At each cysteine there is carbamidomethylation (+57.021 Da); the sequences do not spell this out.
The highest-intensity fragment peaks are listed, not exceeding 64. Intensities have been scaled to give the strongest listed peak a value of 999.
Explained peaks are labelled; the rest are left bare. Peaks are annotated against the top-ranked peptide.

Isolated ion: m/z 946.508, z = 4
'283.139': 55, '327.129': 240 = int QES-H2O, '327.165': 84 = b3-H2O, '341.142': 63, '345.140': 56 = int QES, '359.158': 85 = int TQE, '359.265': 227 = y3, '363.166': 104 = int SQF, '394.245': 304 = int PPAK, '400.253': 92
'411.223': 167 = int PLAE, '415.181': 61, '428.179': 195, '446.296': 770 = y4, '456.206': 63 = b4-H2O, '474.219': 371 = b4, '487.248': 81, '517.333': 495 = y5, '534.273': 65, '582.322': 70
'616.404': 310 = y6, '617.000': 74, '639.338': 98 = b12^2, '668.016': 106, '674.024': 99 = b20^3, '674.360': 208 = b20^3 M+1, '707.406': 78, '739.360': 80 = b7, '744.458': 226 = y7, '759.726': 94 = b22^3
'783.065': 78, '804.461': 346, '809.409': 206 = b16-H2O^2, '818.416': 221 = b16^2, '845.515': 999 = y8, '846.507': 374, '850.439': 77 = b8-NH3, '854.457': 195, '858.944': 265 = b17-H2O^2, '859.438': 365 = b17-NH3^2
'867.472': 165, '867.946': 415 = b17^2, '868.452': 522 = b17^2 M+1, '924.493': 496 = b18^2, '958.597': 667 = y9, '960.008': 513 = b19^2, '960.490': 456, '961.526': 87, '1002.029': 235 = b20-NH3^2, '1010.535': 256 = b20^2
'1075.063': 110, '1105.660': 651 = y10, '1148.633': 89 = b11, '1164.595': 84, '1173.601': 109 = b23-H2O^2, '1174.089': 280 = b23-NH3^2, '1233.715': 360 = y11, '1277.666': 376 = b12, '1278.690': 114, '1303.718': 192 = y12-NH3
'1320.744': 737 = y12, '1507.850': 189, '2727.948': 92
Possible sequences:
1) SKEEPPAKPLAEPSSSVLATQESVSQFITQVASLVK - 0.99
Modified residues: none; Calculated monoisotopic mass: 3781.9990 Da; Matched intensity: 79%; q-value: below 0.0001; Measured neutral mass: 3782.003 Da; Residues whose order the peaks leave open: S1-E4, P5-A7, K8-A11, P13-S16, Q21-E22, S23-V24, L34-K36

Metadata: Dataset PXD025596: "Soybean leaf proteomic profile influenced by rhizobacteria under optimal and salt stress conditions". The analysed material came from Glycine max. Recorded for this sample: material: leaf; setting: growth chamber, vermiculite; time: 28 days after planting. Proteolysis was carried out with trypsin. Data were collected on Q Exactive HF.